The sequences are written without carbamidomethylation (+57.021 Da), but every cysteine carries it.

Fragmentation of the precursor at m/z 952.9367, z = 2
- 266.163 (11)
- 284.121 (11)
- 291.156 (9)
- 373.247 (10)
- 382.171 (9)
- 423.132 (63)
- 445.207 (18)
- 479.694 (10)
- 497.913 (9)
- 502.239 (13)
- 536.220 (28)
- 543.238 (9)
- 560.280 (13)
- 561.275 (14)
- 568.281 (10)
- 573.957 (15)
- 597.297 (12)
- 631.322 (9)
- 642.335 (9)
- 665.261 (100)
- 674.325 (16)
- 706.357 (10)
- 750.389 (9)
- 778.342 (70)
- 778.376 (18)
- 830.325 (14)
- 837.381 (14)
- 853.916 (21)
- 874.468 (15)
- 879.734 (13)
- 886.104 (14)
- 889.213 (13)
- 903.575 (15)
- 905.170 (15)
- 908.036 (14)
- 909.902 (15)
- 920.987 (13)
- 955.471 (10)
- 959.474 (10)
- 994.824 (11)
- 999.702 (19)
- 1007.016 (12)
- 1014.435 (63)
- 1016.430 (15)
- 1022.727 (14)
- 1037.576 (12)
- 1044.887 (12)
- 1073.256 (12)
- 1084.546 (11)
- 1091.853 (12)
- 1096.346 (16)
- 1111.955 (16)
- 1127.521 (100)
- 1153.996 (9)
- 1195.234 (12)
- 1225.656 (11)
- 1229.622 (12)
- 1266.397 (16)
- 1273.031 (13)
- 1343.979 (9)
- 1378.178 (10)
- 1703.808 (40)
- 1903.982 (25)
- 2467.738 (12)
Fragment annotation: 1014.435 -> y10, 1127.521 -> y11, 423.132 -> b3, 536.220 -> b4, 665.261 -> b5, 778.342 -> b6
Plausible peptides:
- DFCLEILPYSGSMMGGK | highly likely, 90%
Modified residues: only the fixed ones; Chemical formula: C83H129N19O26S3; Calculated mass: 1903.8518 Da; Precursor mass error: +3.7 ppm; Backbone bonds with an ion: 5 of 16; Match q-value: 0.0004; Organism: Homo sapiens; Residues the ladder does not order: D1-C3, P8-K17

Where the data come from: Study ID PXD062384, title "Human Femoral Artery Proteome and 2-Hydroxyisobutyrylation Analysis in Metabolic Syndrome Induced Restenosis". organism=Homo sapiens. The digestion used trypsin. Spectra from timsTOF Pro. Processing: isotope clusters collapsed and converted to charge 1; other peaks left as measured.